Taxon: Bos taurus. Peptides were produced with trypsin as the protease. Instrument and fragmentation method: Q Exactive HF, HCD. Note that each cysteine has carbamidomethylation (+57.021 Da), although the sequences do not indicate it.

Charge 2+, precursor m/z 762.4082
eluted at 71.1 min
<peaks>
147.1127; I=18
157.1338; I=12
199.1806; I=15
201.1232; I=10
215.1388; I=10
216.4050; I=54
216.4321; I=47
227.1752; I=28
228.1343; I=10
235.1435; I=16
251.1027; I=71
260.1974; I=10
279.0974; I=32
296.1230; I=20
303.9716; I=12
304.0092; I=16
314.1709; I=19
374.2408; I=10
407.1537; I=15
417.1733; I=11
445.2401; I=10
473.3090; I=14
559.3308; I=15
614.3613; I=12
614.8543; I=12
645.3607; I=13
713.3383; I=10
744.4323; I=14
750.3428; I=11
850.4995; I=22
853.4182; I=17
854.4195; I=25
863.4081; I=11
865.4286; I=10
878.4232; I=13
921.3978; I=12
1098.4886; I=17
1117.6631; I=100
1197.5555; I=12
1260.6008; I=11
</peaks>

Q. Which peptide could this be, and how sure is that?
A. DYQPGITYIVVQK
Conf.: 99%
Other candidates: none

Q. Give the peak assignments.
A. [(147.1127, "y1"), (215.1388, "int. IT"), (228.1343, "int. VQ"), (251.1027, "a2"), (279.0974, "b2"), (374.2408, "y3"), (407.1537, "b3"), (473.3090, "y4"), (559.3308, "y10(2+)"), (614.3613, "y11-H2O(2+)"), (614.8543, "y11-NH3(2+)"), (645.3607, "int. PGITYI"), (850.4995, "y7"), (921.3978, "b8-NH3"), (1117.6631, "y10")]

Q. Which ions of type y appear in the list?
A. y1, y3, y4, y7 and y10.

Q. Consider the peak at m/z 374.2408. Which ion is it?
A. The ion y3 gives the peak at m/z 374.2408; it corresponds to the last 3 residues (VQK), charge 1+.

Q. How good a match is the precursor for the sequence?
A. Error -0.9 ppm vs. calculated m/z 762.4088.